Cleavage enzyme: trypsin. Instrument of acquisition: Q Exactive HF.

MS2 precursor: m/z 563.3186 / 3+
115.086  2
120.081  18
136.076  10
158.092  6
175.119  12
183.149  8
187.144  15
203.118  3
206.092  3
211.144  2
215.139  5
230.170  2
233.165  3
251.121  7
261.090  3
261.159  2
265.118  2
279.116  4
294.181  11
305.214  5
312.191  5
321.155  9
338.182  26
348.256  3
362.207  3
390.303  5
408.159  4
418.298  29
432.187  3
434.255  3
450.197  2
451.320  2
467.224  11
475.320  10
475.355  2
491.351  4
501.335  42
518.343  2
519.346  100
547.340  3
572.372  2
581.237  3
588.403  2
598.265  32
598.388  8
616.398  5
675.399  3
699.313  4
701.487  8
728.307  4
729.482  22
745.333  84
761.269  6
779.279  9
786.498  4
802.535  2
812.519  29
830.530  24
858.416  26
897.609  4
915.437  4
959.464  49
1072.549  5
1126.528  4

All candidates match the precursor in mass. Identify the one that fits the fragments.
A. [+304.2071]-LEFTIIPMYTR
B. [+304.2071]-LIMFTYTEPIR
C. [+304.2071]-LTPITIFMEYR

C ([+304.2071]-LTPITIFMEYR). Count the b and y ions that match: 3 for A, 2 for B and 13 for C.

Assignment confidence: 0.99
Peak annotations: 120.081: imm(F) | 136.076: imm(Y) | 158.092: y1-NH3+ | 175.119: y1+ | 183.149: int. PI-CO | 187.144: int. IT-CO | 211.144: int. PI | 215.139: int. IT | 233.165: int. IF-CO | 251.121: int. FM-CO | 261.090: int. ME | 261.159: int. IF | 279.116: int. FM | 294.181: int. TPI-H2O | 305.214: intact tag | 312.191: int. TPI | 321.155: y2-NH3+ | 338.182: y2+ | 362.207: int. TIF | 390.303: a1+ | 408.159: int. FME | 418.298: b1+ | 450.197: y3-NH3+ | 467.224: y3+ | 491.351: a2+ | 501.335: b2-H2O+ | 519.346: b2+ | 581.237: y4-NH3+ | 588.403: a3+ | 598.265: y4+ | 598.388: b3-H2O+ | 616.398: b3+ | 701.487: a4+ | 728.307: y5-NH3+ | 729.482: b4+ | 745.333: y5+ | 802.535: a5+ | 812.519: b5-H2O+ | 830.530: b5+ | 858.416: y6+ | 959.464: y7+ | 1072.549: y8+